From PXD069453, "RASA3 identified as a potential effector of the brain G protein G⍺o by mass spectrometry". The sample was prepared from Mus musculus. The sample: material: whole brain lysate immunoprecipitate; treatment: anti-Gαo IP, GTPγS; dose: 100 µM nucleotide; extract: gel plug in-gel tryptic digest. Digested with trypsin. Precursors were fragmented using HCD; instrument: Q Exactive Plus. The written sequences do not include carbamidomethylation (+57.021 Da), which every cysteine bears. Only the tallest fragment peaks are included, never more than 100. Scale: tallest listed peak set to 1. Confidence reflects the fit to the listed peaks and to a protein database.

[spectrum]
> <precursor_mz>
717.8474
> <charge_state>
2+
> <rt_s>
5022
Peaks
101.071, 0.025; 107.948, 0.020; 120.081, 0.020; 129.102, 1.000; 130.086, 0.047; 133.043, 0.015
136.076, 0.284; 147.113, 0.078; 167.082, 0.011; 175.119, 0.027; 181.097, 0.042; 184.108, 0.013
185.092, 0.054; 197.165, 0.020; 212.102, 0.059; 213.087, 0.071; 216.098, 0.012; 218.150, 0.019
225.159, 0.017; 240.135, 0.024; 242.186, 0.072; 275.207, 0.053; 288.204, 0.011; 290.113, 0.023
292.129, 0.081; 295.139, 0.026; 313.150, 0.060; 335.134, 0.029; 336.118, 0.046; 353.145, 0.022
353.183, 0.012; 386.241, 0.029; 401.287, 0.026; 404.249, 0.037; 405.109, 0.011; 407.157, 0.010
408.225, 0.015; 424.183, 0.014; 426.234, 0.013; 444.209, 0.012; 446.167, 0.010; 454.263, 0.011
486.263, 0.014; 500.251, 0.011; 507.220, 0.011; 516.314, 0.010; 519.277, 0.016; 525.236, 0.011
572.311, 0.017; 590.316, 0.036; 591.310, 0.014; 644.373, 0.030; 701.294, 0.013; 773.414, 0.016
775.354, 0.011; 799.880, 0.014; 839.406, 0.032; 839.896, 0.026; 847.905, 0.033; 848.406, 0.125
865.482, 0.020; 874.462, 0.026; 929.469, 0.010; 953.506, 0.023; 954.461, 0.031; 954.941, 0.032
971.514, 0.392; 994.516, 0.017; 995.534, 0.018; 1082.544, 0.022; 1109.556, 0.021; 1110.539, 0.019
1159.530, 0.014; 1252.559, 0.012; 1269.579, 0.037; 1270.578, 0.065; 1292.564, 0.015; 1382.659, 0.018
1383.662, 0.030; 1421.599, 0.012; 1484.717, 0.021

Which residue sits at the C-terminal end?
R, that is, arginine.

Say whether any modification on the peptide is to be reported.
No, none to report.

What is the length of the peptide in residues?
The peptide is 12 residues long.

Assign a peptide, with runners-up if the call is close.
#1 GDYQPTEQDILR - 0.99

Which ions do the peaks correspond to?
175.12,y1
288.20,y2
401.29,y3
516.31,y4
644.37,y5
773.41,y6
874.46,y7
971.51,y8
486.26,y8²⁺
336.12,b3
953.51,y8-H2O
1082.54,y9-NH3
446.17,b4-H2O
407.16,internal-DYQ
101.07,imm Q
136.08,imm Y